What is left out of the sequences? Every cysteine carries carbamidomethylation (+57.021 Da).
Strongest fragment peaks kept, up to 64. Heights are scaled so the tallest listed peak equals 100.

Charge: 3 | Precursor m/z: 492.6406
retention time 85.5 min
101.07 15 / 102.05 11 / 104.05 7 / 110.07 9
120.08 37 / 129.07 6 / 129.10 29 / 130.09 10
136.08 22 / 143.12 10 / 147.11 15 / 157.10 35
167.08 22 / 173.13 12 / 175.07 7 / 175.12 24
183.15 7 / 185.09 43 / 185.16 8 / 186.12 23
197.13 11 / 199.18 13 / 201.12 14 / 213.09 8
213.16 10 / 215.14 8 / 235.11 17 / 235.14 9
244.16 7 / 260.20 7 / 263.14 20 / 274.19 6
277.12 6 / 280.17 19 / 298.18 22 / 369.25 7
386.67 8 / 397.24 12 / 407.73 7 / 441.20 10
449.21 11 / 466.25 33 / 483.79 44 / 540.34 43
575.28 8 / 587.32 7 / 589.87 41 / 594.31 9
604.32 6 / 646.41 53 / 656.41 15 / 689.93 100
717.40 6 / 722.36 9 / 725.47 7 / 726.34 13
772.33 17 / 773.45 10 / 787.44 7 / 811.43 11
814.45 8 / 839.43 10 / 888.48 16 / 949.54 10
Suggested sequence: PSLVLPGRPLSLAR (firm, 99%)
Modifications: none | Formula: C67H118N20O17 | Intensity explained: 49% | Bond coverage: 7 of 13 | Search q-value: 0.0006 | Order not shown by the fragments: P6-R8, P9-A13
Marked peaks:
mz,ion
157.10,a2
167.08,b2-H2O
173.13,int. SL-CO
175.12,y1
185.09,b2
185.16,int. LV-CO
201.12,int. SL
213.16,int. LV
280.17,b3-H2O
298.18,b3
369.25,a4
397.24,b4
483.79,y9(2+)
540.34,y10(2+)
589.87,y11(2+)
646.41,y12(2+)
656.41,y6
689.93,y13(2+)

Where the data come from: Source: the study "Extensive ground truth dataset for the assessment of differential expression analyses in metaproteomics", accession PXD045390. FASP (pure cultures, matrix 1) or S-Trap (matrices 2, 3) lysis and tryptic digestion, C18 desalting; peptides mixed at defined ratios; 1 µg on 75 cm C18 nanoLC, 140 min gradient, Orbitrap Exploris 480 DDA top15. Protease used: trypsin. Mass spectrometer Orbitrap Exploris 480, fragmentation HCD.